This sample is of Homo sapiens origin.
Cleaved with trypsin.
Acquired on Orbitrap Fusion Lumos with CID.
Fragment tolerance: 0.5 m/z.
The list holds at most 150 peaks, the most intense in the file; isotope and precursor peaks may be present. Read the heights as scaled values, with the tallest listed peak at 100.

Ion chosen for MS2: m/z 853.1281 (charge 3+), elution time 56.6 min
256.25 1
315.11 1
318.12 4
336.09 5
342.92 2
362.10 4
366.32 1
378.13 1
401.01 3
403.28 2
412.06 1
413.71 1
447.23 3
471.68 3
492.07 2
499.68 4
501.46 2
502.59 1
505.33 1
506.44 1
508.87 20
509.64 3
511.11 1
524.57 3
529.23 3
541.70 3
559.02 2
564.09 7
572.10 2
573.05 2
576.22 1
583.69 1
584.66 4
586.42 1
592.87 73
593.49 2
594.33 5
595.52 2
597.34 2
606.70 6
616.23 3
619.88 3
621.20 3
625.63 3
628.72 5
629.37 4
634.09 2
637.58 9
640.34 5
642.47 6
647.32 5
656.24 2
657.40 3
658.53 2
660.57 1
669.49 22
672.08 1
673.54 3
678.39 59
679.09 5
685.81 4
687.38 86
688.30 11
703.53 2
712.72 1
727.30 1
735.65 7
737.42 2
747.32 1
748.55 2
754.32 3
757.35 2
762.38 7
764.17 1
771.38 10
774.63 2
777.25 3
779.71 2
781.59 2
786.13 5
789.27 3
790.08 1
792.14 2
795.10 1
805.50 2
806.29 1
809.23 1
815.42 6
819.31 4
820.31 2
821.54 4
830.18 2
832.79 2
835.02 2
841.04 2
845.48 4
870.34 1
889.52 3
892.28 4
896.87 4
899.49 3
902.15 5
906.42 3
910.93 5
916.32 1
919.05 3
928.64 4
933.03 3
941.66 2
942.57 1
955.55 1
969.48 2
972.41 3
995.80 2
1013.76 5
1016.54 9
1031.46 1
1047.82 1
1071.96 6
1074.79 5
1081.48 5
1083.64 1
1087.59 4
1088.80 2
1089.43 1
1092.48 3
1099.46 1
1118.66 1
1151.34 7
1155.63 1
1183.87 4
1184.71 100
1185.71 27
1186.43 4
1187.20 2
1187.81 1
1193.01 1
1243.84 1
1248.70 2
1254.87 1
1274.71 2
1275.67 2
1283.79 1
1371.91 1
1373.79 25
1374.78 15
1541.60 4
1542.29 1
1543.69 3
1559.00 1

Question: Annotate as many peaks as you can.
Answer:
- y8++, 508.87
- y10++, 592.87
- b11++, 637.58
- y11++, 642.47
- b12-H2O++, 678.39
- b12++, 687.38
- b4, 703.53
- b6, 845.48
- y8, 1016.54
- y9, 1087.59
- y10, 1184.71
- y10 isotope, 1185.71
- b11, 1274.71
- b12, 1373.79
- b12 isotope, 1374.78

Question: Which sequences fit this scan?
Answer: VK[TMT6plex]DMAAPGTSSVPAPTAGNAEK[TMT6plex]
Conf.: almost certain

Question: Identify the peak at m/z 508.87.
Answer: You are looking at y8++ at m/z 508.87, which corresponds to the last 8 residues (PTAGNAEK), charge 2+.

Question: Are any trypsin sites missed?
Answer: 1; cleavage was missed after K2.

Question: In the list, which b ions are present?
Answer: b4, b6, b11 and b12.

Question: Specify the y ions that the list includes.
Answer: y8, y9, y10 and y11.